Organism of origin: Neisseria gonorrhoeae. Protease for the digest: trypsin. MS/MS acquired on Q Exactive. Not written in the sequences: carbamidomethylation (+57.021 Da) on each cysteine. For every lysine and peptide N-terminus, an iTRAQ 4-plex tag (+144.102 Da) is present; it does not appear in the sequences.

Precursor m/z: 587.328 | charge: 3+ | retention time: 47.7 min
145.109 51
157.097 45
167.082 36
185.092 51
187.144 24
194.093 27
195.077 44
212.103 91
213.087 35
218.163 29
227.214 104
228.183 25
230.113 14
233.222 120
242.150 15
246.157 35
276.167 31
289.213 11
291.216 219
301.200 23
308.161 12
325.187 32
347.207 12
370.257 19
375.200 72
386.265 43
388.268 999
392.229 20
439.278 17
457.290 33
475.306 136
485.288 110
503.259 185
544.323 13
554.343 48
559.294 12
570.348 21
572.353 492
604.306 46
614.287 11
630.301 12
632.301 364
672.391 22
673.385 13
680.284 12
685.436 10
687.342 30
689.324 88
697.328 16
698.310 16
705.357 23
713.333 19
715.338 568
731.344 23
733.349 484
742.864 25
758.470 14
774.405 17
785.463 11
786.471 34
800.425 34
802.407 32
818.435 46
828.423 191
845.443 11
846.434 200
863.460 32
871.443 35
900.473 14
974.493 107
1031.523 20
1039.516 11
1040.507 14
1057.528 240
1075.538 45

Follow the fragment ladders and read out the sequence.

From precursor m/z 587.328 and charge 3+, the neutral mass comes to 1758.962 Da.

For the y series, read from the C-terminus and start from water plus a proton (19.018):
y1 291.216: +272.198 = K(+144.10)
y2 388.268: +97.052 = P
y4 572.353: +184.085 = possibly P + S (order not shown)
y5 685.436: +113.083 = L/I
Delta (MH+ - last y): 1074.53 = a stretch of undetermined residues

b ions read from the N-terminal end; the starting point is a proton (1.007):
b1 246.157: +245.150 = T with the terminal +144.10
b2 375.200: +129.043 = E
b3 503.259: +128.059 = Q
b4 632.301: +129.042 = E
b5 733.349: +101.048 = T
b6 846.434: +113.085 = L/I
b7 974.493: +128.059 = Q
b8 1075.538: +101.045 = T

Result: TEQETLQTL{184.085}PK, incomplete where a mass is shown. Read L as L or I.

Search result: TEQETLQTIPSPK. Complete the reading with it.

184.085 Da is PS, whose residues add up to 184.085.
Its calculated mass is 1758.961 Da, and the precursor gives 1758.962.

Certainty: confident
Identified fragments: 291.216 (y1), 388.268 (y2), 572.353 (y4), 685.436 (y5), 246.157 (b1), 375.200 (b2), 503.259 (b3), 632.301 (b4), 733.349 (b5), 846.434 (b6), 974.493 (b7), 1075.538 (b8), 370.257 (y2-H2O), 457.290 (y3-H2O), 554.343 (y4-H2O), 614.287 (b4-H2O), 715.338 (b5-H2O), 828.423 (b6-H2O), 1057.528 (b8-H2O), 218.163 (a1), 347.207 (a2), 604.306 (a4), 705.357 (a5), 818.435 (a6), 157.097 (int. PS-CO), 167.082 (int. PS-H2O), 185.092 (int. PS), 212.103 (int. QT-H2O), 230.113 (int. QT), 242.150 (int. LQ), 145.109 (intact tag)